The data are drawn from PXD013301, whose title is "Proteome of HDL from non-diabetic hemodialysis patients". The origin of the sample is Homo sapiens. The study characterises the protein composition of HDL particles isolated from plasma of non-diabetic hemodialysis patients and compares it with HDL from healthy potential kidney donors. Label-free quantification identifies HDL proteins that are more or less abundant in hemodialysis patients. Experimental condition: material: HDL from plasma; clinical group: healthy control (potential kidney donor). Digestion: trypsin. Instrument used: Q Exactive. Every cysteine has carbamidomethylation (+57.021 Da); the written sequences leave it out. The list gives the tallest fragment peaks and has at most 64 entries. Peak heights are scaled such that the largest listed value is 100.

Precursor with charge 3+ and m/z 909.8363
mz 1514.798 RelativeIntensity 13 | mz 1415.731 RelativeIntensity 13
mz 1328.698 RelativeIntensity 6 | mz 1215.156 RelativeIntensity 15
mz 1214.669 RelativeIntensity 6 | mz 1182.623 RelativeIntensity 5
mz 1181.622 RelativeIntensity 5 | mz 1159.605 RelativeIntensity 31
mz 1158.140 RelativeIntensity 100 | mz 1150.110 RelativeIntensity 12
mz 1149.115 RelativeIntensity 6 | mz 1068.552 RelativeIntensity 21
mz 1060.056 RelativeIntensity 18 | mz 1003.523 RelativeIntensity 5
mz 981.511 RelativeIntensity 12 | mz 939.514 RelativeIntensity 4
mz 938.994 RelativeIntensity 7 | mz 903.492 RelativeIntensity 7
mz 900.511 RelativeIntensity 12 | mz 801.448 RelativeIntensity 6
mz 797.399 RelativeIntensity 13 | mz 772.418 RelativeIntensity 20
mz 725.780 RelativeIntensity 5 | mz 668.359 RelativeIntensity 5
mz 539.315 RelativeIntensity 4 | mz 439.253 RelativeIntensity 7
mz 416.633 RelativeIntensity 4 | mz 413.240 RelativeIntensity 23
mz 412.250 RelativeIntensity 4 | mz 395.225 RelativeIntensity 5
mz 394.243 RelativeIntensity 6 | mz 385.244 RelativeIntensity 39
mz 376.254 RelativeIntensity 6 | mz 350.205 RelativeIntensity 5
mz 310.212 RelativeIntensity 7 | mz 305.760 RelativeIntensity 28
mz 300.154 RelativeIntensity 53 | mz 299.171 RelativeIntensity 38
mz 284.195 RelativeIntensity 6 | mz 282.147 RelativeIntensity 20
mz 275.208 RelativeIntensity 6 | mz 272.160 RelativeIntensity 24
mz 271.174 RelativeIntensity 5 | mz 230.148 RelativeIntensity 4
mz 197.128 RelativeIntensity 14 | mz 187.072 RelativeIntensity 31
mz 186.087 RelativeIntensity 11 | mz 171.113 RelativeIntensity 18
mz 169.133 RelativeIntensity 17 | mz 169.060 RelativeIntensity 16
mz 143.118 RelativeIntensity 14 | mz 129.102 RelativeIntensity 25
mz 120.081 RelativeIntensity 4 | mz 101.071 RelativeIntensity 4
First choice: QGLLPVLESFKVSFLSALEEYTKK as its M+1 isotope [uncertain, 55%]; or Q(deam)GLLPVLESFKVSFLSALEEYTKK [outside chance, 35%]
The 1 Da shift has two readings: isotope or deamidation.
Taxon: Homo sapiens
Precursor neutral mass: 2726.487 Da (M+1 peak)
Peak labels, assuming the first: {"a1": 101.07, "Imm-F": 120.08, "y1-H2O": 129.10, "internal-GL-CO": 143.12, "b2-NH3": 169.06, "internal-PV-CO": 169.13, "internal-GL": 171.11, "b2": 186.09, "internal-PV": 197.13, "internal-TK": 230.15, "a3": 271.17, "internal-LSA": 272.16, "y2": 275.21, "b3-NH3": 282.15, "internal-GLL": 284.20, "b3": 299.17, "internal-LPV": 310.21, "y3": 376.25, "internal-LSAL": 385.24, "b4-H2O": 394.24, "b4-NH3": 395.23, "b4": 412.25, "internal-PVLE": 439.25, "y4": 539.32, "y5": 668.36, "y6": 797.40, "b17-NH3(2+)": 900.51, "prec-H2O(3+)": 903.49, "y16(2+)": 938.99, "y8": 981.51, "y17(2+)": 1003.52, "y18(2+)": 1060.06, "y9": 1068.55, "y20-H2O(2+)": 1149.12, "y20(2+)": 1158.14, "y10": 1181.62, "y10 13C": 1182.62, "y21(2+)": 1214.67, "y11": 1328.70, "y12": 1415.73, "y13": 1514.80}